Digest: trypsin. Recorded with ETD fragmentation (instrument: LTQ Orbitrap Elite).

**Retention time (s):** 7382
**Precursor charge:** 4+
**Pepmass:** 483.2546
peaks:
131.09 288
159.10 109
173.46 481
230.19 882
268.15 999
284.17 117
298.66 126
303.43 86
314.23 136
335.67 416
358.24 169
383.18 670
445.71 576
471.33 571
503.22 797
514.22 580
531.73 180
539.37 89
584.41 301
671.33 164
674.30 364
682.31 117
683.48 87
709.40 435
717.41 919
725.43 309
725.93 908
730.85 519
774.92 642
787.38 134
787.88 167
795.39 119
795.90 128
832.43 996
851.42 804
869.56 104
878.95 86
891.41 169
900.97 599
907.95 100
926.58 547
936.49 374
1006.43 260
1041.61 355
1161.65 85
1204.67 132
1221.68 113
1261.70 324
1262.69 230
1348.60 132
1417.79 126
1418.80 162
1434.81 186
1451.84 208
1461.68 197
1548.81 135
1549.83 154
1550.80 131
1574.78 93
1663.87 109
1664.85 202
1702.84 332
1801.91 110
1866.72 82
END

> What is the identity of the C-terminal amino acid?
Lysine, K.

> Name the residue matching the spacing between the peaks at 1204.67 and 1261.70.
The residue matching the gap of 57.03 is glycine (G), residue mass 57.02.

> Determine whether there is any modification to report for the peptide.
No, there is none to report.

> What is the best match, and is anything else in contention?
VLQIIVWGDYGRMDHK (confidence 99%)

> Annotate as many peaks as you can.
z2+ 268.15; c14++ 832.43; c2+ 230.19; z14++ 851.42; z8++ 503.22; z3+ 383.18; c13++ 774.92; c15++ 900.97; z4+ 514.22; z7++ 445.71; c4+ 471.33; c8+ 926.58; z12++ 730.85; c12++ 709.40; z5++ 335.67; z11++ 674.30; c9+ 1041.61; z14+H+ 1702.84; c11+ 1261.70; c5+ 584.41; z1+ 131.09; z9++ 531.73; c3+ 358.24; z13++ M+1 787.88; z5+H+ 671.33; c12+ M+1 1418.80; c13+ 1548.81; z13++ 787.38; c10+ 1204.67; c12+ 1417.79; y2+ 284.17; c14+ 1663.87; c7+ 869.56; z15++ 907.95; z13+H+ 1574.78; c6+ 683.48

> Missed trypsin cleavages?
Missed sites: 1, after R12.